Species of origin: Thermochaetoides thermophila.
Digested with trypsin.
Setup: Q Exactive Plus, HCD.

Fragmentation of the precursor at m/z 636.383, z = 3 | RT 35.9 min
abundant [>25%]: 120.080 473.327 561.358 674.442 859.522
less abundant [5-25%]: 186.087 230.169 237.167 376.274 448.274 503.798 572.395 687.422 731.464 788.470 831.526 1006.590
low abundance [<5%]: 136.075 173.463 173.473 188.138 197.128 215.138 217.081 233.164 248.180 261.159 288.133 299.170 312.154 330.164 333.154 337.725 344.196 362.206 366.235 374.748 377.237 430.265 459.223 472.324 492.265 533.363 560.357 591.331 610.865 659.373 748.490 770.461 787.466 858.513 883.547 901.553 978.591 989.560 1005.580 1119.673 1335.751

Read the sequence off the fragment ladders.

The precursor ion (m/z 636.383, charge 3+) has a neutral mass of 1906.127 Da.

Series: y; read from: C-terminus; start: water plus a proton (19.018):
y1 376.274: +357.256 = K(+229.16)
y2 473.327: +97.053 = P
y3 572.395: +99.068 = V
y4 687.422: +115.027 = D
y5 788.470: +101.048 = T
y6 901.553: +113.083 = L/I
MH+ - last y ion: 1005.58 = residues not identified by this step

b ladder from the N-terminus, baseline proton = 1.007:
b1 377.237: +376.230 = F with the terminal +229.16
b2 448.274: +71.037 = A
b3 561.358: +113.084 = L/I
b4 674.442: +113.084 = L/I
b5 731.464: +57.022 = G
b6 859.522: +128.058 = Q
b7 1006.590: +147.068 = F
b8 1119.673: +113.083 = L/I
b10 1335.751: +216.078 = a gap consistent with D + T, or E + S
The whole peptide (MH+ - H2O) lies 553.37 above the last b ion, matching residues not identified by this step

For the matched peptide, (+229.16)-FAIIGQFLTDVPK(+229.16), the calculated mass is 1906.133 Da. The mass differences alone cannot distinguish L from I.

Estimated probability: 0.99
Interpreted peaks: imm(F) at 120.080 | int. GQ at 186.087 | int. VP at 197.128 | int. LT at 215.138 | int. TD at 217.081 | intact tag at 230.169 | int. FL-CO at 233.164 | y2++ at 237.167 | int. FL at 261.159 | int. IGQ at 299.170 | int. DVP at 312.154 | int. LTD at 330.164 | int. GQF at 333.154 | int. FLT-H2O at 344.196 | int. FLT at 362.206 | y1 at 376.274 | b1 at 377.237 | b2-H2O at 430.265 | b2 at 448.274 | y2 at 473.327 | a3 at 533.363 | b3 at 561.358 | y3 at 572.395 | b4 at 674.442 | y4 at 687.422 | b5 at 731.464 | y5-H2O at 770.461 | y5 at 788.470 | a6 at 831.526 | b6 at 859.522 | y6-H2O at 883.547 | y6 at 901.553 | a7 at 978.591 | b7-NH3 at 989.560 | b7 at 1006.590 | b8 at 1119.673 | b10 at 1335.751